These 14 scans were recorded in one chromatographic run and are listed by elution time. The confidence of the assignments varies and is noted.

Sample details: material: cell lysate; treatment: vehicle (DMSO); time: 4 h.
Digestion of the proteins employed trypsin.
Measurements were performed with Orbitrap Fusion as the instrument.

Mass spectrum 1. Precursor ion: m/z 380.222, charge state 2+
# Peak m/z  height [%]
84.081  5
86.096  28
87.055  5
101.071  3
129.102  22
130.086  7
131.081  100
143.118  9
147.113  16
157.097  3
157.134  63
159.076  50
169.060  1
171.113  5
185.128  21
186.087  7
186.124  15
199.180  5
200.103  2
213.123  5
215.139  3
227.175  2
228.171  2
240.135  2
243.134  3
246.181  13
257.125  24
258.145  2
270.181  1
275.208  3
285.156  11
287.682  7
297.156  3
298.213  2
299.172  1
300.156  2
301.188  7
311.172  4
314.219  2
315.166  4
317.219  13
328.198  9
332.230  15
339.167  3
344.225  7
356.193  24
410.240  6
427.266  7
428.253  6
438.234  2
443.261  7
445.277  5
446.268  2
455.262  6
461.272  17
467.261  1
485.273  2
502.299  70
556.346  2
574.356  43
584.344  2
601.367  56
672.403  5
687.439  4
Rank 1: SAVGQAVK
P(correct): 0.99
Mods: none
Calculated mass: 758.4287 Da
Order not fixed by the main ion series: none
Peak identities: 147.113 is y1; 246.181 is y2; 317.219 is y3; 445.277 is y4; 502.299 is y5; 601.367 is y6; 301.188 is y6++; 672.403 is y7; 159.076 is b2; 258.145 is b3; 315.166 is b4; 129.102 is y1-H2O; 130.086 is y1-NH3; 228.171 is y2-H2O; 427.266 is y4-H2O; 428.253 is y4-NH3; 485.273 is y5-NH3; 584.344 is y6-NH3; 240.135 is b3-H2O; 297.156 is b4-H2O; 131.081 is a2; 143.118 is internal AV-CO; 157.097 is internal VG; 171.113 is internal AV; 186.087 is internal GQ; 200.103 is internal QA; 257.125 is internal GQA; 285.156 is internal VGQ; 299.172 is internal QAV; 356.193 is internal AVGQ; 84.081 is immonium K-NH3; 101.071 is immonium Q

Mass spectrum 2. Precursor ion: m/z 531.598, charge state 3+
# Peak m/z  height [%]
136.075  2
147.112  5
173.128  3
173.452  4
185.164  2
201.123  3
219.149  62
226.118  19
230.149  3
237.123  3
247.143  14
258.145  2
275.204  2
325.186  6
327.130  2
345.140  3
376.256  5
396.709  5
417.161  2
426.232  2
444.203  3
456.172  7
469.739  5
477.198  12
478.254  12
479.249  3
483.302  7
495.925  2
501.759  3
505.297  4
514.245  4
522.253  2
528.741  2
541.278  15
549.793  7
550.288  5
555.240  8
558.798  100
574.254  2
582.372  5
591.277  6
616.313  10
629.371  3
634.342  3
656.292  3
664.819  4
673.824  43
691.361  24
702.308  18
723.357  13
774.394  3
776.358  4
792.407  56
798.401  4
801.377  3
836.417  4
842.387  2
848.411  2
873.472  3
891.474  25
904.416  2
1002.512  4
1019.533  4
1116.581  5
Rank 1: FVDDPQVTGEETKK
P(correct): 0.99
Mods: none
Calculated mass: 1591.7730 Da
Order not fixed by the main ion series: none
Peak identities: 147.112 is y1; 275.204 is y2; 376.256 is y3; 505.297 is y4; 634.342 is y5; 691.361 is y6; 792.407 is y7; 396.709 is y7++; 891.474 is y8; 1019.533 is y9; 1116.581 is y10; 558.798 is y10++; 616.313 is y11++; 673.824 is y12++; 723.357 is y13++; 247.143 is b2; 477.198 is b4; 574.254 is b5; 702.308 is b6; 801.377 is b7; 774.394 is y7-H2O; 873.472 is y8-H2O; 1002.512 is y9-NH3; 501.759 is y9-NH3++; 549.793 is y10-H2O++; 550.288 is y10-NH3++; 664.819 is y12-H2O++; 219.149 is a2; 173.128 is internal VT-CO; 201.123 is internal VT; 226.118 is internal PQ; 230.149 is internal TK; 258.145 is internal VTG; 325.186 is internal PQV; 417.161 is internal TGEE; 426.232 is internal PQVT; 456.172 is internal DDPQ

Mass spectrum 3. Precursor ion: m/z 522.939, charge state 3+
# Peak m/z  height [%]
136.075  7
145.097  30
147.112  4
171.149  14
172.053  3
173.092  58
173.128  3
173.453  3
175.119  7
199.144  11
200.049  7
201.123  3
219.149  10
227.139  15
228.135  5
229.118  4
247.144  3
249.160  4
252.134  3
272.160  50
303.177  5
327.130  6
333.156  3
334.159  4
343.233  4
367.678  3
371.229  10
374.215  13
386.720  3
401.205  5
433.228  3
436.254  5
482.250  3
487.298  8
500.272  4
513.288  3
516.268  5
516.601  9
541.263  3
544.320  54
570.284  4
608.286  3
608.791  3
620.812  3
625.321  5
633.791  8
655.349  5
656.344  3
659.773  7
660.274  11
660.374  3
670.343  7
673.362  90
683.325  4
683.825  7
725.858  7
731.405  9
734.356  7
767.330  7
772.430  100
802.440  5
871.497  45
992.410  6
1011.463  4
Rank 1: VQVTKEFDDSTVAK
P(correct): 0.90
Mods: none
Calculated mass: 1565.7937 Da
Order not fixed by the main ion series: V1-Q2, E6-A13
Peak identities: 147.112 is y1; 1011.463 is y9; 570.284 is y10++; 620.812 is y11++; 670.343 is y12++; 228.135 is b2; 201.123 is y2-NH3; 725.858 is y13-NH3++
Probable co-eluting peptide: TAVVEGLAQR, 2+, precursor 522.30. Ions: 173.092 is b2; 175.119 is y1; 272.160 is b3; 303.177 is y2; 371.229 is b4; 374.215 is y3; 487.298 is y4; 500.272 is b5; 544.320 is y5; 673.362 is y6; 772.430 is y7; 871.497 is y8

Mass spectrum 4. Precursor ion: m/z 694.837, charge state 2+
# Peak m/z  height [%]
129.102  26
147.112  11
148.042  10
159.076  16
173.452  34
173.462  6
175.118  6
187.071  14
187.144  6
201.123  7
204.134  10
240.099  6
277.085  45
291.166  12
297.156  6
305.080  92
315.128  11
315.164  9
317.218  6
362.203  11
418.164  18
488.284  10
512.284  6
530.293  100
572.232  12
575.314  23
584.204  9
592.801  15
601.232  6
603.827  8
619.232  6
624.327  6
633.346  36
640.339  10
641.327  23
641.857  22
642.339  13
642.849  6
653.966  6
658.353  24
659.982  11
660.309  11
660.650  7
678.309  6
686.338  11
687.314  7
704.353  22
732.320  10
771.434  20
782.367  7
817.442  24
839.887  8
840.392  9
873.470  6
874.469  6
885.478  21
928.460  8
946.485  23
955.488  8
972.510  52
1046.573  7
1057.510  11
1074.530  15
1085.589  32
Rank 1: DAQQELESGNLGK
P(correct): 0.99
Mods: none
Calculated mass: 1387.6579 Da
Order not fixed by the main ion series: D1-A2, G9-N10
Peak identities: 147.112 is y1; 204.134 is y2; 317.218 is y3; 488.284 is y5; 575.314 is y6; 704.353 is y7; 817.442 is y8; 946.485 is y9; 1074.530 is y10; 187.071 is b2; 315.128 is b3; 572.232 is b5; 129.102 is y1-H2O; 686.338 is y7-H2O; 928.460 is y9-H2O; 1057.510 is y10-NH3; 592.801 is y11-H2O++; 159.076 is a2

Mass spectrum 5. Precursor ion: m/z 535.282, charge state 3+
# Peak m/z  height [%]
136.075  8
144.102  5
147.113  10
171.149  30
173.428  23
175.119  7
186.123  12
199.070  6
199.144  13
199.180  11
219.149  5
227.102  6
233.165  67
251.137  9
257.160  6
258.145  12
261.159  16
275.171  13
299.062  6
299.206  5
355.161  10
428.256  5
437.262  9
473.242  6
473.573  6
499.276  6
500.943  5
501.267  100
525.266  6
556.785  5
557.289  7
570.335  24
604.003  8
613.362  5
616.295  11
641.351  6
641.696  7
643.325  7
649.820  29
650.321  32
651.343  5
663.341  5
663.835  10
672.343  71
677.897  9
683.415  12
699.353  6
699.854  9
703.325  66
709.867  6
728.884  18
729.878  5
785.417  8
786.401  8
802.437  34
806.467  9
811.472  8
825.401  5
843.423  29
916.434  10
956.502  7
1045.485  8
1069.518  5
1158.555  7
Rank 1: FLGKLENVSDPEQK
P(correct): 0.99
Mods: none
Calculated mass: 1602.8253 Da
Order not fixed by the main ion series: G3-K4, P11-E12
Peak identities: 147.113 is y1; 275.171 is y2; 501.267 is y4; 251.137 is y4++; 616.295 is y5; 703.325 is y6; 916.434 is y8; 1045.485 is y9; 1158.555 is y10; 672.343 is y12++; 728.884 is y13++; 261.159 is b2; 802.437 is b7; 257.160 is y2-H2O; 258.145 is y2-NH3; 663.341 is y12-H2O++; 663.835 is y12-NH3++; 785.417 is b7-NH3; 233.165 is a2; 186.123 is internal GK; 227.102 is internal PE; 299.206 is internal LGK; 355.161 is internal PEQ

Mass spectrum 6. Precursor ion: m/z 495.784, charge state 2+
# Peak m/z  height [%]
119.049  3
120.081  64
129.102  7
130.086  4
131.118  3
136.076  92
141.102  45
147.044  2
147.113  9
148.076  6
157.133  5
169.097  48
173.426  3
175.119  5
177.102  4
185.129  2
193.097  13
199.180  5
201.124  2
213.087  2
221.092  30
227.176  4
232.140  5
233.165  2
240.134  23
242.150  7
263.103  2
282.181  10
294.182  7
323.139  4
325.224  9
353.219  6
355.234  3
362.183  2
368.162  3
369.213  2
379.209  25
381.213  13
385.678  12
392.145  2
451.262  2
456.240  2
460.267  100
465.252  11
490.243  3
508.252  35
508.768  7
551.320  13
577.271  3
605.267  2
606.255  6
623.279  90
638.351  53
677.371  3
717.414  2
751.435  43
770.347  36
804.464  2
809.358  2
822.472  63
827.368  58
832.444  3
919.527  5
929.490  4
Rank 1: APALSGISFK
P(correct): 0.99
Mods: none
Calculated mass: 989.5546 Da
Order not fixed by the main ion series: G6-I7
Peak identities: 147.113 is y1; 294.182 is y2; 381.213 is y3; 551.320 is y5; 638.351 is y6; 751.435 is y7; 822.472 is y8; 919.527 is y9; 460.267 is y9++; 169.097 is b2; 240.134 is b3; 353.219 is b4; 129.102 is y1-H2O; 130.086 is y1-NH3; 804.464 is y8-H2O; 451.262 is y9-H2O++; 141.102 is a2; 325.224 is a4; 157.133 is internal AL-CO; 185.129 is internal AL; 201.124 is internal LS; 282.181 is internal PAL; 369.213 is internal PALS; 120.081 is immonium F
Probable co-eluting peptide: YGFDEFGR, 2+, precursor 495.72. Ions: 175.119 is y1; 221.092 is b2; 232.140 is y2; 368.162 is b3; 379.209 is y3; 508.252 is y4; 623.279 is y5; 770.347 is y6; 827.368 is y7

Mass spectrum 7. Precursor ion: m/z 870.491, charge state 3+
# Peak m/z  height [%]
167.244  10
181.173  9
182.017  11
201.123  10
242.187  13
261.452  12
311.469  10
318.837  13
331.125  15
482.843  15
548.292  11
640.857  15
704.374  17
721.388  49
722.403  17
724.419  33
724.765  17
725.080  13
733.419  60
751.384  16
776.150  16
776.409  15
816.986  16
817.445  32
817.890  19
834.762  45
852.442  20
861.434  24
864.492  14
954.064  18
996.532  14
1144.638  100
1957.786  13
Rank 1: (pyro)-QIVDHKHILVNGKPVNIPSYQVK
P(correct): 0.60
Peak identities: 721.388 is y6; 1144.638 is y10; 722.403 is y13++; 704.374 is b6; 640.857 is b11++; 733.419 is b13++; 817.445 is y7-NH3; 724.419 is b13-H2O++; 864.492 is parent-H2O+++

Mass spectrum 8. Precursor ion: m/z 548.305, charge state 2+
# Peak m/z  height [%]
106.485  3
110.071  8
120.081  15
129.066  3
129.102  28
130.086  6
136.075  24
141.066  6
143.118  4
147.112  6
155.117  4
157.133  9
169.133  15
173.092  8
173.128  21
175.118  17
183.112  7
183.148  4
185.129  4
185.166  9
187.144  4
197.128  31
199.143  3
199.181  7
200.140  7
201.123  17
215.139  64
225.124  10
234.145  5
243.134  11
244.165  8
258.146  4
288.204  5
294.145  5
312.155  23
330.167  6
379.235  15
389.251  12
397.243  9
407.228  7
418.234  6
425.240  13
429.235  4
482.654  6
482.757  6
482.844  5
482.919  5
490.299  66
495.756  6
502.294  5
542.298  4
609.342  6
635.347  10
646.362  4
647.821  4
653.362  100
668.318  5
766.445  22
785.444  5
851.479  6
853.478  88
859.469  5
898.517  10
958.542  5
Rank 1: ELSLYTTLR
P(correct): 0.99
Mods: none
Calculated mass: 1094.5972 Da
Order not fixed by the main ion series: E1-L2
Peak identities: 175.118 is y1; 288.204 is y2; 389.251 is y3; 490.299 is y4; 653.362 is y5; 766.445 is y6; 853.478 is y7; 243.134 is b2; 330.167 is b3; 635.347 is y5-H2O; 418.234 is y7-H2O++; 225.124 is b2-H2O; 312.155 is b3-H2O; 425.240 is b4-H2O; 215.139 is a2; 173.128 is internal LS-CO; 183.112 is internal LS-H2O; 201.123 is internal LS; 136.075 is immonium Y

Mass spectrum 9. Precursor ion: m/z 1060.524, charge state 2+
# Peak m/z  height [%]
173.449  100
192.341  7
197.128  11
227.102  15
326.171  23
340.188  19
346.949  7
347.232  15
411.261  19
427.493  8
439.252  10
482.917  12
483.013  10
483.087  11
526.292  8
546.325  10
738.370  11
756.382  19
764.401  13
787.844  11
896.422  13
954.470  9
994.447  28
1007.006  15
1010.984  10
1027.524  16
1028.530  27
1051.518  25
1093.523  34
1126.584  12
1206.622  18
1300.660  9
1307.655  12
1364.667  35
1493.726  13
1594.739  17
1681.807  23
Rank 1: VPEISTEGTLVDDAM(ox)AQSLK
P(correct): 0.99
Mods: oxidation on M15
Calculated mass: 2119.0355 Da
Order not fixed by the main ion series: A14-M15, A16-Q17, S18-K20
Peak identities: 347.232 is y3; 546.325 is y5; 764.401 is y7; 994.447 is y9; 1093.523 is y10; 1206.622 is y11; 1307.655 is y12; 1364.667 is y13; 1493.726 is y14; 1594.739 is y15; 1681.807 is y16; 1010.984 is y19++; 197.128 is b2; 326.171 is b3; 439.252 is b4; 526.292 is b5; 756.382 is b7; 1027.524 is b10; 1126.584 is b11; 738.370 is b7-H2O; 896.422 is b9-H2O; 411.261 is a4; 1028.530 is parent-CH4SO++; 1051.518 is parent-H2O++; 227.102 is internal PE; 340.188 is internal PEI

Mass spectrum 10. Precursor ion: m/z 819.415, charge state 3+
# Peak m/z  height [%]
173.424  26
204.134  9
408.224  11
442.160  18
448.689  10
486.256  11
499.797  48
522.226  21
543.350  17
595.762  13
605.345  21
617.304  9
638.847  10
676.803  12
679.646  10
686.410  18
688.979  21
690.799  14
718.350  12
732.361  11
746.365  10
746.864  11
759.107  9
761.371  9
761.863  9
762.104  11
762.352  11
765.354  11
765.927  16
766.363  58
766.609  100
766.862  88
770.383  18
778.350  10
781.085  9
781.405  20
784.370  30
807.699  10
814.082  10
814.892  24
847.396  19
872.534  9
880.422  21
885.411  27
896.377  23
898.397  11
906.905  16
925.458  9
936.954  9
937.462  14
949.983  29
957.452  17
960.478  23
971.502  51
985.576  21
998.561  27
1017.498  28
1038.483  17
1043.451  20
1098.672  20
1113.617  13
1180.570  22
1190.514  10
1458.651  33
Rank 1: DGRFIEEIGYYDPTKEPSVIK
P(correct): 0.90
Mods: none
Calculated mass: 2455.2271 Da
Order not fixed by the main ion series: D1-E6, T14-E16, P17-K21
Peak identities: 543.350 is y5; 499.797 is y9++; 1113.617 is y10; 638.847 is y11++; 718.350 is b6; 847.396 is b7; 960.478 is b8; 1017.498 is b9; 1180.570 is b10; 1458.651 is b12; 778.350 is b13++; 957.452 is b16++; 925.458 is y16-H2O++; 442.160 is internal YYD

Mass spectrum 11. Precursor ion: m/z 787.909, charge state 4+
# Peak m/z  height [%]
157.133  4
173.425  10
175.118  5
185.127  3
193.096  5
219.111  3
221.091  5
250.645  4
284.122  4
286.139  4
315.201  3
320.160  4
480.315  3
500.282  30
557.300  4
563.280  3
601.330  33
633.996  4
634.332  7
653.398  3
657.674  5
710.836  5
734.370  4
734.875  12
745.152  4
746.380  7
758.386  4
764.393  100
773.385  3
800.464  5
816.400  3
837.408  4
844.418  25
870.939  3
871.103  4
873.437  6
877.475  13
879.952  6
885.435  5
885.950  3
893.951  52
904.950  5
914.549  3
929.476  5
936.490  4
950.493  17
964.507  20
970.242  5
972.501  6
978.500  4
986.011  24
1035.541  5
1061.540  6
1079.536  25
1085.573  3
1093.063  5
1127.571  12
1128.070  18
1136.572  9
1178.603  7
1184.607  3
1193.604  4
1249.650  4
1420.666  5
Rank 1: GYVSADKNKNDDLPIGVIAVDSIYTPVER
P(correct): 0.99
Mods: none
Calculated mass: 3147.6088 Da
Order not fixed by the main ion series: G1-Y2, S4-L13, P14-G16, P26-E28
Peak identities: 175.118 is y1; 500.282 is y4; 250.645 is y4++; 601.330 is y5; 764.393 is y6; 877.475 is y7; 964.507 is y8; 1079.536 is y9; 1178.603 is y10; 1249.650 is y11; 221.091 is b2; 320.160 is b3; 1420.666 is b13; 710.836 is b13++; 844.418 is b16++; 563.280 is b16+++; 893.951 is b17++; 950.493 is b18++; 633.996 is b18+++; 986.011 is b19++; 657.674 is b19+++; 1035.541 is b20++; 1093.063 is b21++; 1136.572 is b22++; 746.380 is y6-H2O; 885.435 is b17-NH3++; 1127.571 is b22-H2O++; 1128.070 is b22-NH3++; 1184.607 is b23-NH3++; 193.096 is a2; 157.133 is internal IA-CO; 185.127 is internal IA; 286.139 is internal AVD; 480.315 is internal PIGVI; 634.332 is b18+++ isotope

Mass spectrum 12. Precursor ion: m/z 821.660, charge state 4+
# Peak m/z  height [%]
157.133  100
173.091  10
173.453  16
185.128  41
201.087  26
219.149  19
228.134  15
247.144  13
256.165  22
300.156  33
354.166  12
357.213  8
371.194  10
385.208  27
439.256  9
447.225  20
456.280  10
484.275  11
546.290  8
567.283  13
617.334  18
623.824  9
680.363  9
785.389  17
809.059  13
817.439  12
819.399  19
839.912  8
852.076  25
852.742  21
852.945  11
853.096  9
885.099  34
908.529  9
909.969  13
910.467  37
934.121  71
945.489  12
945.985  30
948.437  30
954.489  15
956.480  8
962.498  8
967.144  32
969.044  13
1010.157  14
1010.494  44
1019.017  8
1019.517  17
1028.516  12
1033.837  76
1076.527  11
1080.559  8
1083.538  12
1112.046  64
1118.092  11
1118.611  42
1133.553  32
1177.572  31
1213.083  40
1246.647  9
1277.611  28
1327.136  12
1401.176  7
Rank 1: AIAEVFVEAMGEEGKYAELLGKESDTNAGVR
P(correct): 0.99
Mods: none
Calculated mass: 3282.6078 Da
Order not fixed by the main ion series: A1-I2, G14-E18, S24-D25, T26-R31
Peak identities: 617.334 is y6; 819.399 is y8; 948.437 is y9; 1076.527 is y10; 1133.553 is y11; 567.283 is y11++; 1246.647 is y12; 623.824 is y12++; 680.363 is y13++; 954.489 is y18++; 1019.017 is y19++; 1083.538 is y20++; 1112.046 is y21++; 1177.572 is y22++; 785.389 is y22+++; 1213.083 is y23++; 809.059 is y23+++; 1277.611 is y24++; 852.076 is y24+++; 1327.136 is y25++; 885.099 is y25+++; 934.121 is y26+++; 967.144 is y27+++; 1010.157 is y28+++; 1033.837 is y29+++; 185.128 is b2; 256.165 is b3; 385.208 is b4; 484.275 is b5; 945.489 is y18-H2O++; 945.985 is y18-NH3++; 1010.494 is b19-H2O++; 157.133 is a2; 357.213 is a4; 456.280 is a5; 173.091 is internal AE-CO; 201.087 is internal AE; 219.149 is internal VF-CO; 228.134 is internal AGV; 247.144 is internal VF; 300.156 is internal AEV; 447.225 is internal AEVF; 1019.517 is y19++ isotope

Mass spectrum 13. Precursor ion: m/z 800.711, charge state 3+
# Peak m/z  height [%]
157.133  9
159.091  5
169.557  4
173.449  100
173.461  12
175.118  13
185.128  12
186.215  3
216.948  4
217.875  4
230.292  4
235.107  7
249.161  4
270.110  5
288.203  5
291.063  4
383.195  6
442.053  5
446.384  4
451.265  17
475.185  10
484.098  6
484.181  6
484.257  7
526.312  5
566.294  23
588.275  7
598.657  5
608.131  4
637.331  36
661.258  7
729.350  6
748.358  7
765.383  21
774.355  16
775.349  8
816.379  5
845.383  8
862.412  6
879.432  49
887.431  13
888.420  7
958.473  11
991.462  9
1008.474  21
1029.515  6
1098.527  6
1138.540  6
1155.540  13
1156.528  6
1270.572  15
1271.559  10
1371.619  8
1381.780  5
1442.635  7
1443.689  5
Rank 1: IAEC[+58.0055]IWLAATDFENQADYIR
P(correct): 0.90
Peak identities: 175.118 is y1; 288.203 is y2; 451.265 is y3; 566.294 is y4; 637.331 is y5; 765.383 is y6; 383.195 is y6++; 879.432 is y7; 1008.474 is y8; 1155.540 is y9; 1270.572 is y10; 1371.619 is y11; 1442.635 is y12; 185.128 is b2; 475.185 is b4; 588.275 is b5; 774.355 is b6; 887.431 is b7; 958.473 is b8; 1029.515 is b9; 748.358 is y6-NH3; 862.412 is y7-NH3; 991.462 is y8-NH3; 157.133 is a2; 291.063 is internal EC[+58.0055]; 159.091 is immonium W

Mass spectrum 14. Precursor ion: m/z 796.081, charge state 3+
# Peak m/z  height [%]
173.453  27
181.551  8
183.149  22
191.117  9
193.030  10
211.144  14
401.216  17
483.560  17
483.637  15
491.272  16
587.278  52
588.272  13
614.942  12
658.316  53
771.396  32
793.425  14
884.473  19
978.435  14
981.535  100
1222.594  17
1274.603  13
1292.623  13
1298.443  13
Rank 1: GTDIGPQFLEYALPLIAGEPER
P(correct): 0.90
Mods: none
Calculated mass: 2385.2216 Da
Order not fixed by the main ion series: G1-A12, G18-E19, P20-R22
Peak identities: 401.216 is y3; 587.278 is y5; 658.316 is y6; 771.396 is y7; 884.473 is y8; 981.535 is y9; 491.272 is y9++; 1292.623 is b12; 1274.603 is b12-H2O; 183.149 is internal LP-CO; 211.144 is internal LP